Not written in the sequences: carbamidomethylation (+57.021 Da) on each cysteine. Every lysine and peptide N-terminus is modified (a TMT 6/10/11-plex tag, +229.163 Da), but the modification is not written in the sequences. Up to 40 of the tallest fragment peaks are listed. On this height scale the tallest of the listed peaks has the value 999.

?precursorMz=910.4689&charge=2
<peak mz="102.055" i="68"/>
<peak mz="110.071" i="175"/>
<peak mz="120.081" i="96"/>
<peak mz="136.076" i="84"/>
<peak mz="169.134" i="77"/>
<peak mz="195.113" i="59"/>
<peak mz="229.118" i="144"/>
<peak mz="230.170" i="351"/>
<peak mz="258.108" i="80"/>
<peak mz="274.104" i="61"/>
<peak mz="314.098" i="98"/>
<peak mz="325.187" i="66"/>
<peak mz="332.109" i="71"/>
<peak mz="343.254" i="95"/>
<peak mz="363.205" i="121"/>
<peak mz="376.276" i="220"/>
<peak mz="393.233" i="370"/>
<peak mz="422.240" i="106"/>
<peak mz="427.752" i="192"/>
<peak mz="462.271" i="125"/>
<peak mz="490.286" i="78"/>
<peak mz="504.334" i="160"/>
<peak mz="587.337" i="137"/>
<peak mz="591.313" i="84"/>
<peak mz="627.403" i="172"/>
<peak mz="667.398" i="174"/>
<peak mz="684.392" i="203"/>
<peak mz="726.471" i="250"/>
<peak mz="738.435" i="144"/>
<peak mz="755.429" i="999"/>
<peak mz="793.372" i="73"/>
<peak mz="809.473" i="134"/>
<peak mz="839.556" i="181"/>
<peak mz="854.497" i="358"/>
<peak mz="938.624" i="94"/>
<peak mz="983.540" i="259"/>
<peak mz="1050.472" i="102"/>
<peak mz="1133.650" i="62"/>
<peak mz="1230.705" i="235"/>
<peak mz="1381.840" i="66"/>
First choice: YPPPAVESDAADIVF
Reliability: confident, 99%
Modified residues: only the fixed ones
Elemental formula: C82[13C]4H127N16[15N]O26
Calculated mass: 1818.9243 Da
Precursor mass error: -0.6 ppm
Intensity explained: 55%
From protein: Collagen alpha-3(VI) chain (COL6A3, P12111)
Residues: 1425-1439
Observed mass: 1818.923 Da
Cleavage: one end was not made by the enzyme
Order not shown by the fragments: S8-F15
Fragment ions:
| m/z | ion |
|---|---|
| 393.233 | b1 |
| 490.286 | b2 |
| 587.337 | b3 |
| 684.392 | b4 |
| 755.429 | b5 |
| 854.497 | b6 |
| 983.540 | b7 |
| 258.108 | int. DAA |
| 274.104 | int. SDA |
| 314.098 | int. ESD-H2O |
| 332.109 | int. ESD |
| 363.205 | int. PPPA |
| 462.271 | int. PPPAV |
| 591.313 | int. PPPAVE |
| 102.055 | immonium E |
| 120.081 | immonium F |
| 136.076 | immonium Y |
| 230.170 | cleaved tag |

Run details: Biological source: Homo sapiens. Recorded for this sample: material: esophageal biopsy; multiplexed: Barrett's esophagus, paired adjacent normal and non-Barrett's control biopsies. Proteolytic enzyme: trypsin. The spectra were recorded on Q Exactive HF-X. Multiply charged fragments may be listed at their singly charged m/z, since the data were charge-deconvoluted.